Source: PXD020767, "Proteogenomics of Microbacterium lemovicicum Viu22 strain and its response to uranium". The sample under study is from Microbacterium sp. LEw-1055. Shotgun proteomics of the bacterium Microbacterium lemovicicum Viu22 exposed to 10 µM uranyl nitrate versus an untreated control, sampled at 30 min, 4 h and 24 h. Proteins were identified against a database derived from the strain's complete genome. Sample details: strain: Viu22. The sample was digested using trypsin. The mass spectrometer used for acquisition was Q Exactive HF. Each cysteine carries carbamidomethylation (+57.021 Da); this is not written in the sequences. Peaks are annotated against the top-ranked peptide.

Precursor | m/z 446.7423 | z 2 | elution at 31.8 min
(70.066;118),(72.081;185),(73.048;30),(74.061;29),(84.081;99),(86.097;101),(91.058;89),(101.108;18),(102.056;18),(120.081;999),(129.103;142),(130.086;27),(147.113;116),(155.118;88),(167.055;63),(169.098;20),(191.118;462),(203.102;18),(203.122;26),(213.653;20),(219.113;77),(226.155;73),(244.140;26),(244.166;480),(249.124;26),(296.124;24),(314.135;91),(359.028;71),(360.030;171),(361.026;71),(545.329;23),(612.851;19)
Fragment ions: {"immonium P": 70.066, "immonium V": 72.081, "immonium T": 74.061, "immonium K-NH3": 84.081, "immonium K": 101.108, "immonium E": 102.056, "immonium F": 120.081, "y1-H2O": 129.103, "y1-NH3": 130.086, "y1": 147.113, "a2": 191.118, "int. TT": 203.102, "b2": 219.113, "y2-H2O": 226.155, "y2": 244.166, "y5": 545.329}
Best match: AFETTVPK [98%]
Mods: none
Molecular formula: C41H65N9O13
Theoretical neutral mass: 891.4702 Da
Mass error: -0.2 ppm
Explained intensity: 76%
Bond coverage: 4 of 7
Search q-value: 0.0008
Residues the ladder does not order: A1-F2, T4-V6